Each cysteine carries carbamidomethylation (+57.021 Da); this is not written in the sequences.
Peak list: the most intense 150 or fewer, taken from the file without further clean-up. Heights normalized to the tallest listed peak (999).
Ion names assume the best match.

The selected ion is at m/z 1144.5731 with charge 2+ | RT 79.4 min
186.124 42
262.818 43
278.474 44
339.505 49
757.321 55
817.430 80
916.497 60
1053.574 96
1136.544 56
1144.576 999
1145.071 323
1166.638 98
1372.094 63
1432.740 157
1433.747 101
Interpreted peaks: 1144.576 = precursor^2+, 1145.071 = precursor^2+ 13C, 1432.740 = y12, 1433.747 = y12 13C, 1166.638 = y10, 817.430 = y7, 916.497 = y8, 186.124 = a2
First choice: NVEGVEEVHELHVWQLAGSR
Posterior probability: 90%
Mods: none
Calculated monoisotopic mass: 2287.1345 Da
Error: -1.3 ppm
Explained intensity: 82%
Backbone bonds with an ion: 4 of 19
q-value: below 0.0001
Species: Homo sapiens
Observed mass: 2287.132 Da
Order not fixed by the main ion series: N1-V8, H9-E10, L11-H12, W14-R20

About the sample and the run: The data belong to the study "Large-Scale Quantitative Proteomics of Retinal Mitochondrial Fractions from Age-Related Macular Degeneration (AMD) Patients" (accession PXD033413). Species: Homo sapiens. Proteins were cut into peptides with trypsin. Instrument: Orbitrap Fusion Lumos.